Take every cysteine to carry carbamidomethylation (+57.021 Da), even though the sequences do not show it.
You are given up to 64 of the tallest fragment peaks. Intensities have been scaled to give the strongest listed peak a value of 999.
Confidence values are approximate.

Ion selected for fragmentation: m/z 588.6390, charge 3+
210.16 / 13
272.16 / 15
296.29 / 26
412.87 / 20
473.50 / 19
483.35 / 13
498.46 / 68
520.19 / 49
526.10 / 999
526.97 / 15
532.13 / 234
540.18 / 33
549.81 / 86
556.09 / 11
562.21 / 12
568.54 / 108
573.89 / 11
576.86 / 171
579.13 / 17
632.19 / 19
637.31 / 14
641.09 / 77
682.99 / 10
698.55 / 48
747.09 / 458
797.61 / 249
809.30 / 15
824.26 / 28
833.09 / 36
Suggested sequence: VATPDQAQEVHDGLRK (confidence 99%)
Modifications: none
Formula: C74H122N24O26
Precursor error: -0.6 ppm
Cleavages seen: 8 of 15
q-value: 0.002
Observed mass: 1762.895 Da
Fragment matches: 498.46 y13 3+, 520.19 b10 2+, 526.10 y14-H2O 3+, 532.13 y14 3+, 540.18 b15 3+, 549.81 y15-H2O 3+, 576.86 y10 2+, 641.09 y11 2+, 698.55 y12 2+, 747.09 y13 2+, 797.61 y14 2+, 833.09 y15 2+

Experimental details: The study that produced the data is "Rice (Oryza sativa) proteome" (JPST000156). The sample material stems from Oryza sativa. Experimental condition: material: undifferentiated cultured cells; extract: tryptic digest. Peptides were generated by digestion with trypsin. Measured on LTQ Orbitrap. Low-resolution MS/MS; allow 0.5 m/z on fragment masses.